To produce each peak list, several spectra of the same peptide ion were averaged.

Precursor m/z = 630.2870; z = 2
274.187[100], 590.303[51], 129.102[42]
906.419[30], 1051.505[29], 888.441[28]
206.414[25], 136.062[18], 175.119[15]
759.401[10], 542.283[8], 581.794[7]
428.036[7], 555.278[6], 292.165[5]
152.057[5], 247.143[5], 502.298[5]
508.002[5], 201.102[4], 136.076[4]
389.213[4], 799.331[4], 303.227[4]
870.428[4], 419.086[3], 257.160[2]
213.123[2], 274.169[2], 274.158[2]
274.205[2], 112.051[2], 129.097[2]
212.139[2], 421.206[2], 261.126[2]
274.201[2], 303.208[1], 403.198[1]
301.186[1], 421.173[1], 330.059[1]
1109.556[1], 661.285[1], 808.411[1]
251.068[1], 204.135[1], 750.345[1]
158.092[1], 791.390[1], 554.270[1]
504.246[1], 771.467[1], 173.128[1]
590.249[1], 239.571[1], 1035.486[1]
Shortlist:
  KY(+79.97)EQEIDVR | high, 99%
PTMs: phosphorylation on Y2; Theoretical neutral mass: 1258.5595 Da; Share of listed intensity explained: 37%; Bond coverage: 6 of 8; Taxon: Escherichia coli; Order taken from the database: K1-Y2, Q4-E5
Peak annotations:
136.076	Y immonium
158.092	y1-NH3
175.119	y1
257.160	y2-NH3
274.187	y2
389.213	y3
502.298	y4
759.401	y6
870.428	y7-H2O
888.441	y7

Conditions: The sample originates from Escherichia coli. The data were collected using HCD fragmentation.